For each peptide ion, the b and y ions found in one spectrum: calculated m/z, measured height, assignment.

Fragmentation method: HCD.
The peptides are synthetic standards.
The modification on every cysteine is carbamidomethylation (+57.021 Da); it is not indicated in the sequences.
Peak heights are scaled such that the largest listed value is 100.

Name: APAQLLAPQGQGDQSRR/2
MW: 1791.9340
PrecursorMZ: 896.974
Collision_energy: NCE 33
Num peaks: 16
169.10 8 b2
175.12 42 y1
368.19 28 b4
481.28 26 b5
546.31 100 y4
564.78 17 y10++
594.36 34 b6
600.30 21 y11++
656.84 7 y12++
665.40 36 b7
777.41 8 y14++
812.93 27 y15++
861.46 24 y16++
1128.55 43 y10
1199.59 10 y11
1247.64 12 b13

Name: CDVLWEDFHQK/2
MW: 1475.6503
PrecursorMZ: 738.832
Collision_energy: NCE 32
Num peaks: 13
147.11 4 y1
275.17 9 y2
276.06 100 b2
375.13 100 b3
412.23 21 y3
488.22 8 b4
559.30 18 y4
674.33 16 y5
803.37 25 y6
989.45 55 y7
1102.53 31 y8
1201.60 7 y9
1316.63 2 y10

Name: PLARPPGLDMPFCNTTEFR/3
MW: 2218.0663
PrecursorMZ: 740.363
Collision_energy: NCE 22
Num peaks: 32
175.12 6 y1
211.14 8 b2
322.19 7 y2
438.28 4 b4
451.23 4 y3
459.26 39 b9++
464.20 7 y7++
524.78 37 b10++
552.28 5 y4
573.31 15 b11++
586.26 100 y9++
646.84 8 b12++
651.78 14 y10++
653.33 8 y5
726.86 17 b13++
765.84 2 y12++
767.37 21 y6
783.88 5 b14++
802.49 4 b8
834.41 6 b15++
891.40 8 y15++
917.52 37 b9
927.40 24 y7
949.45 3 b17++
969.45 3 y16++
1004.97 24 y17++
1048.56 58 b10
1061.51 10 y18++
1074.47 14 y8
1171.52 39 y9
1292.68 4 b12
1302.56 3 y10

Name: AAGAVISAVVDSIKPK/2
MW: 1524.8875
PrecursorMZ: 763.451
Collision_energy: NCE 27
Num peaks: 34
143.08 3 b2
147.11 2 y1
200.10 14 b3
244.17 31 y2
271.14 52 b4
370.21 69 b5
372.26 15 y3
483.29 25 b6
485.34 3 y4
522.31 2 y10++
570.32 6 b7
572.38 14 y5
578.85 8 y11++
628.38 14 y12++
641.36 8 b8
663.90 5 y13++
687.40 14 y6
690.40 1 b15++
692.41 18 y14++
727.93 4 y15++
740.43 10 b9
786.47 26 y7
839.50 5 b10
885.54 29 y8
954.53 5 b11
956.58 31 y9
1041.56 3 b12
1043.61 100 y10
1154.64 2 b13
1156.69 83 y11
1255.76 21 y12
1282.74 1 b14
1326.80 1 y13
1383.82 3 y14

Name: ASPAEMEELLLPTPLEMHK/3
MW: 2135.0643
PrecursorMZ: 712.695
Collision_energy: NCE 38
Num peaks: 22
147.11 12 y1
159.08 17 b2
256.13 2 b3
284.17 26 y2
327.17 4 b4
377.70 22 y6++
415.21 23 y3
428.22 4 y7++
456.21 4 b5
476.75 8 y8++
533.29 2 y9++
544.25 18 y4
587.25 4 b6
657.34 9 y5
716.29 2 b7
754.39 100 y6
845.33 11 b8
855.44 17 y7
952.49 99 y8
958.42 10 b9
1065.58 12 y9
1178.66 5 y10

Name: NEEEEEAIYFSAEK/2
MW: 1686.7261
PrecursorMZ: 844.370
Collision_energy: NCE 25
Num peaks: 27
147.11 6 y1
244.09 74 b2
276.16 7 y2
347.19 12 y3
373.14 46 b3
434.22 36 y4
502.18 26 b4
581.29 38 y5
631.22 15 b5
658.31 1 y11++
722.83 2 y12++
744.36 100 y6
760.26 13 b6
787.35 2 y13++
831.30 20 b7
857.44 46 y7
928.48 60 y8
944.38 14 b8
1057.52 50 y9
1107.45 4 b9
1186.56 59 y10
1254.52 3 b10
1315.61 60 y11
1341.55 1 b11
1444.65 63 y12
1541.63 1 b13
1573.69 1 y13

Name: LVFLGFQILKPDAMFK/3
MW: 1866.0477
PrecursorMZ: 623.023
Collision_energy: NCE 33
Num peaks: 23
147.11 21 y1
213.16 96 b2
294.18 27 y2
360.23 27 b3
425.22 6 y3
473.31 2 b4
496.26 20 y4
531.80 3 y9++
595.83 12 y10++
611.29 2 y5
669.37 12 y11++
697.88 82 y12++
708.34 48 y6
754.42 44 y13++
805.46 3 b7
827.95 100 y14++
836.43 23 y7
877.49 10 y15++
949.52 27 y8
1062.60 15 y9
1190.66 7 y10
1337.73 1 y11
1394.75 6 y12

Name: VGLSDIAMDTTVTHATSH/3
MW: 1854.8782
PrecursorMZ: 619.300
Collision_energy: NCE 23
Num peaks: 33
156.08 19 y1
157.10 17 b2
243.11 5 y2
270.18 19 b3
276.63 1 y5++
327.15 2 y6++
344.16 3 y3
357.21 9 b4
376.69 2 y7++
415.19 4 y4
427.21 2 y8++
472.24 14 b5
477.74 8 y9++
535.25 11 y10++
585.32 8 b6
600.77 30 y11++
636.29 99 y12++
653.30 13 y6
656.36 3 b7
692.83 33 y13++
750.34 44 y14++
752.37 4 y7
787.40 1 b8
793.86 100 y15++
850.40 21 y16++
850.91 15 b17++
853.42 5 y8
878.91 55 y17++
902.43 1 b9
954.46 4 y9
1069.49 7 y10
1200.53 5 y11
1271.57 4 y12

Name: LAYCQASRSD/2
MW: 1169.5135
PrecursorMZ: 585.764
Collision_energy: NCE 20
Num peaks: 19
185.13 24 b2
221.08 6 y2
348.19 19 b3
377.18 10 y3
412.17 7 y7++
464.21 25 y4
475.73 9 b8++
493.70 100 y8++
508.22 17 b4
519.25 22 b9++
529.22 13 y9++
535.25 28 y5
636.28 8 b5
663.31 36 y6
707.32 9 b6
823.34 45 y7
950.45 6 b8
986.40 36 y8
1057.44 6 y9